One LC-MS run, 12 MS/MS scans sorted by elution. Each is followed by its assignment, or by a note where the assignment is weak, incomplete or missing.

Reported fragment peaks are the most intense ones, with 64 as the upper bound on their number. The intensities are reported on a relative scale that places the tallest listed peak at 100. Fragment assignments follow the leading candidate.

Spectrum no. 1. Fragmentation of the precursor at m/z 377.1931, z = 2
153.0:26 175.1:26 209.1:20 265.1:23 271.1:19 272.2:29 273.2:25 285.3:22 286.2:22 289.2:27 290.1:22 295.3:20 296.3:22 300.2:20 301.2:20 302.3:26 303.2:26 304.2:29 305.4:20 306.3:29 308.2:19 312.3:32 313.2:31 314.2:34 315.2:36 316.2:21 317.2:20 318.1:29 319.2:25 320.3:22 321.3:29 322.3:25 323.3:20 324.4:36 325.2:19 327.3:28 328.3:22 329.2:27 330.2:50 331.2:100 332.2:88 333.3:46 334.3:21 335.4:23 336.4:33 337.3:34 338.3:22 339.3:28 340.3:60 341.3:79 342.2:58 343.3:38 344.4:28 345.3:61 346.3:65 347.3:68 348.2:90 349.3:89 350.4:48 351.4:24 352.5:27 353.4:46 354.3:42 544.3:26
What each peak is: no ion series assigned
Candidates, best first: no confident match
Observed mass: 752.372 Da

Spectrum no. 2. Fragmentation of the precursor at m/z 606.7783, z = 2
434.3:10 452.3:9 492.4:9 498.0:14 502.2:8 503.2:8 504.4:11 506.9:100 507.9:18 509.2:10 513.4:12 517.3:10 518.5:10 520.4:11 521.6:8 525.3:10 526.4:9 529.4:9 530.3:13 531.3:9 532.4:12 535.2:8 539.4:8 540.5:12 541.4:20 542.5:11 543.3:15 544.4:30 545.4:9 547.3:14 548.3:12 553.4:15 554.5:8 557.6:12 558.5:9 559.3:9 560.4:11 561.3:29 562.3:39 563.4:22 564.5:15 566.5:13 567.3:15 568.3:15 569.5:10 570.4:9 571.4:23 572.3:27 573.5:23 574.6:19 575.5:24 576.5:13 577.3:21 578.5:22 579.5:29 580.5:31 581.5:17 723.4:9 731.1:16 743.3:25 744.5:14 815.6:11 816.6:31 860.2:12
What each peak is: y11++ at 506.9, b6-H2O at 509.2, y5 at 530.3, b12++ at 562.3, y8 at 743.3, y8 iso1 at 744.5
Candidates, best first:
1) EAPTAGGVHDTSA, 80%
Observed mass: 1211.542 Da

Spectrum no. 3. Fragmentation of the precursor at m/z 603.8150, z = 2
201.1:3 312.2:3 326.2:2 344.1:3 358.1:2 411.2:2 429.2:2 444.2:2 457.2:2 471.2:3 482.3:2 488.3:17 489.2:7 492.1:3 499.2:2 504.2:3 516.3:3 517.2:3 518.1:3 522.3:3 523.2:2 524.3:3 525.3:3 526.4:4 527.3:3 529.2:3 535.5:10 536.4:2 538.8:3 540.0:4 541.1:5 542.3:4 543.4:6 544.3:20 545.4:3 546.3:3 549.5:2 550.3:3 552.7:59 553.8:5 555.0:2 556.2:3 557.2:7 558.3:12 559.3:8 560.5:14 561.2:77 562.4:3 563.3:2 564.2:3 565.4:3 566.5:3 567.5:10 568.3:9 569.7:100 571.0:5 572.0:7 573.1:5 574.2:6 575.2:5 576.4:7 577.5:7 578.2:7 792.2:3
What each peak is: a4 at 411.2, b9++ at 488.3, y10++ at 560.5
Candidates, best first:
1) SSYTLSAHKGR, 20%
2) RGNTSGASTSLR, 20%
More than one sequence is compatible with the scan.
Observed mass: 1205.615 Da

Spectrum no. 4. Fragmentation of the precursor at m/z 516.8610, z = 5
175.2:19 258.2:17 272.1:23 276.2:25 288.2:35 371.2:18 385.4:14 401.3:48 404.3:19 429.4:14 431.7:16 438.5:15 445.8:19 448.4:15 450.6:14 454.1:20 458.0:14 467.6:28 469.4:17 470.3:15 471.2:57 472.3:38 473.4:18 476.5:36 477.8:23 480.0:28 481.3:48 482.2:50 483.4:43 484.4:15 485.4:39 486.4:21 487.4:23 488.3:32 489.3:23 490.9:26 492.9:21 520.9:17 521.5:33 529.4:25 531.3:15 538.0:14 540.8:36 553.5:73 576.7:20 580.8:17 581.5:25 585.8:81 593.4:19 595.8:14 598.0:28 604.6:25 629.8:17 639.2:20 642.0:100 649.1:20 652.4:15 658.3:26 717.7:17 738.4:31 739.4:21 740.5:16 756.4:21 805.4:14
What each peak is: no ion series assigned
Candidates, best first: none found
Observed mass: 2579.269 Da

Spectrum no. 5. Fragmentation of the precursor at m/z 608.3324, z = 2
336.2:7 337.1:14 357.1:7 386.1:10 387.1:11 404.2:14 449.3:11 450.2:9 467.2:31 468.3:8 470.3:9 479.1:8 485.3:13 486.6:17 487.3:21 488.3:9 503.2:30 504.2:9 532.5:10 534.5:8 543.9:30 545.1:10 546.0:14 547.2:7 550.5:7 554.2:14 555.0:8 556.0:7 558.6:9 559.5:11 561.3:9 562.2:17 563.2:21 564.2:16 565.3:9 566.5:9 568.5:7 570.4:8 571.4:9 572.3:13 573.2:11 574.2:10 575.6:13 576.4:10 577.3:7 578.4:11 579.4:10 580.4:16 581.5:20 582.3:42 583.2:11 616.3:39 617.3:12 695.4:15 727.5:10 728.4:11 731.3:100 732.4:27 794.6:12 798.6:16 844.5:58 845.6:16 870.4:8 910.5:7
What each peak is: y3-H2O at 386.1, y3-NH3 at 387.1, y3 at 404.2, b4-H2O at 467.2, b4 at 485.3, y4 at 503.2, y4 iso1 at 504.2, y9++ at 543.9, b5-H2O at 582.3, y5 at 616.3, y5 iso1 at 617.3, b6-H2O at 695.4, y6 at 731.3, y6 iso1 at 732.4, y7 at 844.5, y7 iso1 at 845.6
Candidates, best first:
1) ENKIDIVQEK, 99%
Share of listed intensity explained: 46%
Observed mass: 1214.650 Da

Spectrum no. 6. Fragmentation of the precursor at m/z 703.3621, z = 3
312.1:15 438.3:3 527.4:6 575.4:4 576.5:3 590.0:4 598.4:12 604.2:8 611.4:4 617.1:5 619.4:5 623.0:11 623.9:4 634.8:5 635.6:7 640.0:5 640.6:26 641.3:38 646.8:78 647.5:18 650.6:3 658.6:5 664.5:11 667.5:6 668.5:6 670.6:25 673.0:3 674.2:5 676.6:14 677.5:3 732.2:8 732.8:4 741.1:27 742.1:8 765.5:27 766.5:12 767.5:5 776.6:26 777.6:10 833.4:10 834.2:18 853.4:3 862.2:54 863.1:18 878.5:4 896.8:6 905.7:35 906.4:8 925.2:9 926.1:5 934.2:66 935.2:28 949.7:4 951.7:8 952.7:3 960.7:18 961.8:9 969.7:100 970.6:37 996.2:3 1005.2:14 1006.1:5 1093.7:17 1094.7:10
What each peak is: y5 at 575.4, y17+++ at 604.2, y11++ at 619.4, y18+++ at 623.0, y19+++ at 646.8, y20+++ at 670.6, y12++ at 676.6, y13++ at 741.1, y14++ at 776.6, y15++ at 833.4, y16++ at 862.2, y17++ at 905.7, y18-H2O++ at 925.2, y18++ at 934.2, y19++ at 969.7, y20++ at 1005.2
Candidates, best first:
1) VAAGSGNAENGQLQHVTLVDK, 99%
Share of listed intensity explained: 51%
Observed mass: 2107.064 Da

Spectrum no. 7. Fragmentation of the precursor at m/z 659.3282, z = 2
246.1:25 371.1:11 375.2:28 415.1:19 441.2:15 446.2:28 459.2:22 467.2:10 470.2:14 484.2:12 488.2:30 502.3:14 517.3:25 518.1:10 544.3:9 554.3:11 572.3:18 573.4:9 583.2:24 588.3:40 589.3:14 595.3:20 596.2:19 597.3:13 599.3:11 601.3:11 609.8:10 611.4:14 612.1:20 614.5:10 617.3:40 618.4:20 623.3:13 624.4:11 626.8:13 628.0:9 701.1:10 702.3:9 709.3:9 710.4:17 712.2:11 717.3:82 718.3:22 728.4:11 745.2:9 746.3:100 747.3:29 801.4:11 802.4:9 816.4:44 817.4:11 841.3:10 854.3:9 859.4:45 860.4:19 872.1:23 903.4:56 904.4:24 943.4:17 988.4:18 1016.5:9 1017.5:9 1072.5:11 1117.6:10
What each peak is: y2 at 246.1, y3 at 375.2, b4-H2O at 441.2, b4 at 459.2, y4 at 488.2, b5-H2O at 554.3, b5 at 572.3, y5-H2O at 599.3, y5 at 617.3, y5 iso1 at 618.4, y6-H2O at 728.4, y6 at 746.3, y6 iso1 at 747.3, y7 at 859.4, y7 iso1 at 860.4, b8 at 943.4, y8 at 988.4, b9 at 1072.5, y9 at 1117.6
Candidates, best first:
1) LSEEIEELEAR, 98%
Share of listed intensity explained: 38%
Observed mass: 1316.642 Da

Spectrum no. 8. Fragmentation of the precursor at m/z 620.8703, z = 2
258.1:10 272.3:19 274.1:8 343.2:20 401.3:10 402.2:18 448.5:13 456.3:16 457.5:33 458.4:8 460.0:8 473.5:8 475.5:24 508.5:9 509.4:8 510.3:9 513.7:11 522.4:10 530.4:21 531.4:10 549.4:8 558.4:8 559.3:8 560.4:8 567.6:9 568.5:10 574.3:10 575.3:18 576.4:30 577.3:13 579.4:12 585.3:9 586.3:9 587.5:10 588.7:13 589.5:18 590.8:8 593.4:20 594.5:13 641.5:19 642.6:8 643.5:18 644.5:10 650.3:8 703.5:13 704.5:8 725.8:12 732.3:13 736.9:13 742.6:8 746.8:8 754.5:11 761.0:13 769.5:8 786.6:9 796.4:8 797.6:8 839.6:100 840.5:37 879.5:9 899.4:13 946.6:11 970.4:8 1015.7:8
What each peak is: no ion series assigned
Candidates, best first: not identified
Observed mass: 1239.726 Da

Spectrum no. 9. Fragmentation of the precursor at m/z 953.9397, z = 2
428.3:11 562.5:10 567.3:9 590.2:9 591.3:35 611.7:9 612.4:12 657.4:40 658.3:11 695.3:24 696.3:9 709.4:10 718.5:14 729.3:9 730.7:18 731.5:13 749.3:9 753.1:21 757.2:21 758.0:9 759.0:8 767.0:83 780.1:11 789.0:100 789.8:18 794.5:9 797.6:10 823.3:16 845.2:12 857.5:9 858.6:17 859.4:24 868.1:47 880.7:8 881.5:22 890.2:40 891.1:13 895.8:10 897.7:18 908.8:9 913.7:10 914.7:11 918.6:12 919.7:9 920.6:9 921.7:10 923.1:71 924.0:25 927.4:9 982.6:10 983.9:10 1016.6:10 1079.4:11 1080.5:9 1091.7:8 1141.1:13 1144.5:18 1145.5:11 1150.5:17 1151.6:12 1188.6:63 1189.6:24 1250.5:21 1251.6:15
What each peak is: no ion series assigned
Candidates, best first: unassigned
Observed mass: 1905.865 Da

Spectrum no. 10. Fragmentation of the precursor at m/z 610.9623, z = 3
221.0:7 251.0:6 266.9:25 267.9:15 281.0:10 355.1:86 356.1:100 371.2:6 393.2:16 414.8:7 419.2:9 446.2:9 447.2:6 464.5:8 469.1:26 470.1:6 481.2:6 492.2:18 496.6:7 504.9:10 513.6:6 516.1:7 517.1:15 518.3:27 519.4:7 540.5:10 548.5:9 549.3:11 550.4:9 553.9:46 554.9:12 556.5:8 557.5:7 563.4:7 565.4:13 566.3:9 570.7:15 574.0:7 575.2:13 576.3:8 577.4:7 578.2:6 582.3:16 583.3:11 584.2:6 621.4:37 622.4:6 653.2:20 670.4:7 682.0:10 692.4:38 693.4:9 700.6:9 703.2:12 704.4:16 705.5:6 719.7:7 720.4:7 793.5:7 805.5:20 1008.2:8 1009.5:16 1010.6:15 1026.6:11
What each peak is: y4 at 492.2, b5-H2O at 549.3, b10++ at 570.7, y5 at 621.4, y5 iso1 at 622.4, b12++ at 670.4, y6 at 692.4, y6 iso1 at 693.4, b7-NH3 at 793.5
Candidates, best first:
1) RHMAAWGISEAEAM[Oxidation]VR, 50%
Observed mass: 1829.865 Da

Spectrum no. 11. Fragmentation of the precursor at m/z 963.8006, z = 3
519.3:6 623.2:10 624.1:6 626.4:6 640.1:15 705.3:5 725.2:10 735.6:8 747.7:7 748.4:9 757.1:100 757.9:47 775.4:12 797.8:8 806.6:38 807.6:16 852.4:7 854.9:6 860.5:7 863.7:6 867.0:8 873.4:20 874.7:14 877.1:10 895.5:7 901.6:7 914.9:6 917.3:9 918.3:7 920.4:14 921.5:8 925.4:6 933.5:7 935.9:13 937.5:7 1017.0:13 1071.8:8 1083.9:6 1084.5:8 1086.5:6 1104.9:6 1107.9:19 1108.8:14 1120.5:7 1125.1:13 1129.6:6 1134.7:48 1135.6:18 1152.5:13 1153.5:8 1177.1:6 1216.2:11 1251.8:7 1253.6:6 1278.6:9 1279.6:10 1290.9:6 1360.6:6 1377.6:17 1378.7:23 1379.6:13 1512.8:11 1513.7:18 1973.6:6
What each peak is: y5 at 519.3, b5 at 623.2, b11++ at 640.1, y14++ at 757.1, y15++ at 806.6, y9 at 873.4, y21-H2O++ at 1125.1, b21-H2O++ at 1177.1, b11 at 1278.6, b12-NH3 at 1360.6, b12 at 1377.6, y14 at 1512.8
Candidates, best first:
1) MC[Carbamidomethyl]AFLPMNSLIVPFM[Oxidation]M[Oxidation]TPGTVSSVAR, 60%
Observed mass: 2888.380 Da

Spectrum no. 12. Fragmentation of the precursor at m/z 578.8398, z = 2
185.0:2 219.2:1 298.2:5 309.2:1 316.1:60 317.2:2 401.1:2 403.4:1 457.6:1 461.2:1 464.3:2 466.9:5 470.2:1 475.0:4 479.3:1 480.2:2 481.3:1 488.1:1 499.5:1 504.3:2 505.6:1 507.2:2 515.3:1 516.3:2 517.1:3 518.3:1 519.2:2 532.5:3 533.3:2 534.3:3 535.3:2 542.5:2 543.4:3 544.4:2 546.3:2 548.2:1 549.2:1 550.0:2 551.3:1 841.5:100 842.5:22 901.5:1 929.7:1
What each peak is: y3-H2O at 298.2, y3 at 316.1, y9++ at 466.9, b5-NH3 at 517.1, b5-NH3 iso1 at 518.3, b5 at 534.3, b8 at 841.5, b8 iso1 at 842.5
Candidates, best first:
1) [Gln->pyro-Glu]-QIPVLHGLPSL, 60%
Observed mass: 1155.665 Da

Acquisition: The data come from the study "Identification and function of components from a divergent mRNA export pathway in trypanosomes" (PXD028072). The specimen is from Trypanosoma cruzi Dm28c. Recorded for this sample: strain: Dm28c; genotype: wild type. Digestion protease: trypsin. For these measurements the instrument was LTQ Orbitrap XL ETD. Fragment masses are of low resolution, good to about 0.5 m/z.